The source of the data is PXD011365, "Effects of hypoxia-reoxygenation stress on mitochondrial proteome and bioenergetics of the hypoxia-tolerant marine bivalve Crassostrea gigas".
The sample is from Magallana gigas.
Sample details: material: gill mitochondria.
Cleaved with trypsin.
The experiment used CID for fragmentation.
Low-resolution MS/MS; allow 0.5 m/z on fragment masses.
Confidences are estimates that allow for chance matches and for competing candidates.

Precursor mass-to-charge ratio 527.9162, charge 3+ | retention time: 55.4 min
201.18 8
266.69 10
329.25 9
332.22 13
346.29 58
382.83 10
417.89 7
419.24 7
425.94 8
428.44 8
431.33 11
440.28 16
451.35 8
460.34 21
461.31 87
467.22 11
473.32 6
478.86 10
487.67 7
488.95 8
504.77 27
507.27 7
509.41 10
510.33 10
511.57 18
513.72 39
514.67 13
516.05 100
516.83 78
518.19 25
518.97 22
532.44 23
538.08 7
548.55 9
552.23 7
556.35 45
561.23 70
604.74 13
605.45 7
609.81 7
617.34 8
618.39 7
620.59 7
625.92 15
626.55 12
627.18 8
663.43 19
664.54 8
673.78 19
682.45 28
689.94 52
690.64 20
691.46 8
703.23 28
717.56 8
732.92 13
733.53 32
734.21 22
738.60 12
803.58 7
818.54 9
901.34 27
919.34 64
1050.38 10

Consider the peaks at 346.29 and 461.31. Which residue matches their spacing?
Peak-to-peak difference 115.02; matches aspartate (D), residue mass 115.03.

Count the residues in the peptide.
The peptide has 14 residues.

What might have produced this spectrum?
- VTQNLFDTMADNGR, firm

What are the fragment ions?
b2 (201.18) | y5++ (266.69) | b3 (329.25) | y6++ (332.22) | y3 (346.29) | y7++ (382.83) | y8++ (440.28) | b8-H2O++ (451.35) | b8++ (460.34) | y4 (461.31) | y9++ (513.72) | y5 (532.44) | b5 (556.35) | b10++ (561.23) | b11-H2O++ (609.81) | y6 (663.43) | y6 iso1 (664.54) | b7 (818.54) | b8 (919.34) | b9 (1050.38)

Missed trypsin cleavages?
No missed cleavages.

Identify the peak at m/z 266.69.
Peak m/z 266.69 -> y5++: the last 5 residues (ADNGR), charge 2+.